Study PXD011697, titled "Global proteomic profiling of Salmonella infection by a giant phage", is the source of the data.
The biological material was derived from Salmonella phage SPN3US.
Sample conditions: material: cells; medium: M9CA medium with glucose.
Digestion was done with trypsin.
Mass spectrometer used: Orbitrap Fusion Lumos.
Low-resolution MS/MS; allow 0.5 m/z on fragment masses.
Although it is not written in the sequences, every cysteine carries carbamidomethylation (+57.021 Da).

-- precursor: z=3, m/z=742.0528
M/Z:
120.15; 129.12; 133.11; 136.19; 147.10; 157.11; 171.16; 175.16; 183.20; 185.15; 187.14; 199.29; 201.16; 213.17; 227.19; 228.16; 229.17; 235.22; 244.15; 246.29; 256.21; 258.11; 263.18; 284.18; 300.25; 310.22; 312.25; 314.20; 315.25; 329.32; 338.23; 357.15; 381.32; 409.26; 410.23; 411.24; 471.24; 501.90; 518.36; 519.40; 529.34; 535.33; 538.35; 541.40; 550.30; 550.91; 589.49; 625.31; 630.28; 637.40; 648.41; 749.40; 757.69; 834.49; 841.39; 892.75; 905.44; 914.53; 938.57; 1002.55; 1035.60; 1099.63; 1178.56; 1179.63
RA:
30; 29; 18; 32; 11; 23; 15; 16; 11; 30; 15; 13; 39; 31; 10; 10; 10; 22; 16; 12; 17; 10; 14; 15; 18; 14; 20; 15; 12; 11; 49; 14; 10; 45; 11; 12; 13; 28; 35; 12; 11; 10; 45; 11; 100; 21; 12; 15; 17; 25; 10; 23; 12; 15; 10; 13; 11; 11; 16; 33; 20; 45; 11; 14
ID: [-17.0265]-QLLAEVQSICPPGVTIM[+15.9949]NVR - firm
Modified residues: cyclisation to pyroglutamate on the N-terminus and oxidation on M17
Formula: C96H162N26O30S2
Calculated monoisotopic mass: 2223.1392 Da
Precursor mass error: -1.2 ppm
Bonds covered: 11 of 19
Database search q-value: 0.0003
Stretches of unproven order: Q1-L3, Q7-C10, G13-V14, M17-V19
Peaks accounted for: 550.30 = y10²⁺; 338.23 = b3; 409.26 = b4; 1099.63 = y10; 538.35 = b5; 1002.55 = y9; 501.90 = y9²⁺; 637.40 = b6; 157.11 = y1-H2O; 749.40 = y6; 256.21 = y2-H2O; 630.28 = y11²⁺ or y5-H2O; 175.16 = y1; 834.49 = b8-H2O; 310.22 = a3; 905.44 = y8; 410.23 = b4 13C; 648.41 = y5; 535.33 = y4